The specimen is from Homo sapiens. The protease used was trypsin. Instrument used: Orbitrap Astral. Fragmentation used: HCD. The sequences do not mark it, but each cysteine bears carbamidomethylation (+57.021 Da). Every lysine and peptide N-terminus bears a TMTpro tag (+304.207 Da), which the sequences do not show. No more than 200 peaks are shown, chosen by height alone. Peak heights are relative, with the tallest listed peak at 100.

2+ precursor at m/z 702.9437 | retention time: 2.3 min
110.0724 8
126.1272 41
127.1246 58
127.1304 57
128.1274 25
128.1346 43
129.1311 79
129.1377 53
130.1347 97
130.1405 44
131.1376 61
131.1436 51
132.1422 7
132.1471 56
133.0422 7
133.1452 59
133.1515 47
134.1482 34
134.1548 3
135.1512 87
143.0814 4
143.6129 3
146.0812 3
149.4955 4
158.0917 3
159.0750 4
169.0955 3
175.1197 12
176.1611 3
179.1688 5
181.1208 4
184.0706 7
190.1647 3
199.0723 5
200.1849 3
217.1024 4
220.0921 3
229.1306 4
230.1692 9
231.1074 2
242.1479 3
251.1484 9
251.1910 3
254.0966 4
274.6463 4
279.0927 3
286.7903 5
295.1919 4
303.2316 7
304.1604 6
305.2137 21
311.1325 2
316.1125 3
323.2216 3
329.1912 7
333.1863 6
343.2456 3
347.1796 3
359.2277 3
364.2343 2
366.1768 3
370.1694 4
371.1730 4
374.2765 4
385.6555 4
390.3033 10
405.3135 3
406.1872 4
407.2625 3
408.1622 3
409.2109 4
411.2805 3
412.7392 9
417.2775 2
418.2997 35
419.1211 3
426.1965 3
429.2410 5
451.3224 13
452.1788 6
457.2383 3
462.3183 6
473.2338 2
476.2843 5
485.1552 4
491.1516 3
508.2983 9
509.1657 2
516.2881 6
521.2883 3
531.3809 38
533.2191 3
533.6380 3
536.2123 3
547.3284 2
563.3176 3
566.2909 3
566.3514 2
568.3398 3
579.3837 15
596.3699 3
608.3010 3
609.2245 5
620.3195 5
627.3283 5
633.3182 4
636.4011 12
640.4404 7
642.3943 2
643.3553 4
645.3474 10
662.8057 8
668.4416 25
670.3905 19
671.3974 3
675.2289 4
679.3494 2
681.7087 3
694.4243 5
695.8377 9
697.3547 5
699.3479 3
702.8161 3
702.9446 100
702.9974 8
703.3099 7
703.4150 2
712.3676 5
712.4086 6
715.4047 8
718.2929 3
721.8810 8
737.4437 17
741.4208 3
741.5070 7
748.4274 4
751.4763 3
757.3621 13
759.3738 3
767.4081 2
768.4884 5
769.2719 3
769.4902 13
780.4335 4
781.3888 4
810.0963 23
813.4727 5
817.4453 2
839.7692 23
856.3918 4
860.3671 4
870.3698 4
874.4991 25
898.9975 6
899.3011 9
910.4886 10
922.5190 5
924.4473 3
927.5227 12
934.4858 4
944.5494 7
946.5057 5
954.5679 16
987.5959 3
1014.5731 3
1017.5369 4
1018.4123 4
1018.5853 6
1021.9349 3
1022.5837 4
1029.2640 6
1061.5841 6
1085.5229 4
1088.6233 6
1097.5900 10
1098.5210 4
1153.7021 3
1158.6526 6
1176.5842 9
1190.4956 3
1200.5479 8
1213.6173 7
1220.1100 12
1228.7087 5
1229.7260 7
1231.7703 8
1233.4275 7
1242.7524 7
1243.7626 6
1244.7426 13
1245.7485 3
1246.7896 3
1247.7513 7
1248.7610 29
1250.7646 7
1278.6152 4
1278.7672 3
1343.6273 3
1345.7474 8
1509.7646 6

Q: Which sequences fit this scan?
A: LLHTGQK (high, 90%)

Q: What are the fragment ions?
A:
451.3224	y_1 +K
579.3837	y_2 +Q
636.4011	y_3 +G
737.4437	y_4 +T
874.4991	y_5 +H
987.5959	y_6 +L
418.2997	b_1 +L
531.3809	b_2 +L
668.4416	b_3 +H
769.4902	b_4 +T
954.5679	b_6 +GQ
429.2410	y_5-NH3(2+)
751.4763	b_4-H2O
390.3033	a_1
640.4404	a_3
694.4243	prec-NH3(2+)
702.9446	prec(2+)
110.0724	imm(H)
305.2137	intact tag
126.1272	reporter
127.1246	reporter
127.1304	reporter
128.1274	reporter
128.1346	reporter
129.1311	reporter
129.1377	reporter
130.1347	reporter
130.1405	reporter
131.1376	reporter
131.1436	reporter
132.1422	reporter
132.1471	reporter
133.1452	reporter
133.1515	reporter
134.1482	reporter
134.1548	reporter
135.1512	reporter

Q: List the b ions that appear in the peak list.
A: b1, b2, b3, b4 and b6.

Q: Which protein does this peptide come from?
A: Aldo-keto reductase family 1 member A1 (AKR1A1, P14550), residues 7 to 13 (shared; other genes: 3).